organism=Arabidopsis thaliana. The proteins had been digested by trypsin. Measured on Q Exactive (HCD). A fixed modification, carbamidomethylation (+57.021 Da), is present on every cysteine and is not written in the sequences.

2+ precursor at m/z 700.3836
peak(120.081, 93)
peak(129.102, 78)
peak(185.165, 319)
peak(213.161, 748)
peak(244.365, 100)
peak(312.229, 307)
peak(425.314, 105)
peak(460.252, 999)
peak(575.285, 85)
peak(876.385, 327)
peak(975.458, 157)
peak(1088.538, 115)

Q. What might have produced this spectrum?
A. VLVLVWDDPTSR
Assignment confidence: confident

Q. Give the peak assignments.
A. 185.165 (a2); 213.161 (b2); 312.229 (b3); 425.314 (b4); 460.252 (y4); 575.285 (y5); 876.385 (y7); 975.458 (y8); 1088.538 (y9)

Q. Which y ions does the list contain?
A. y4, y5, y7, y8 and y9.

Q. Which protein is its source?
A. Phospholipase D gamma 1 (PLDGAMMA1, Q9T053), residues 303 to 314 (other genes whose proteins hold it: 8).

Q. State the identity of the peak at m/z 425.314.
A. That peak, m/z 425.314, is b4: the first 4 residues (VLVL), charge 1+.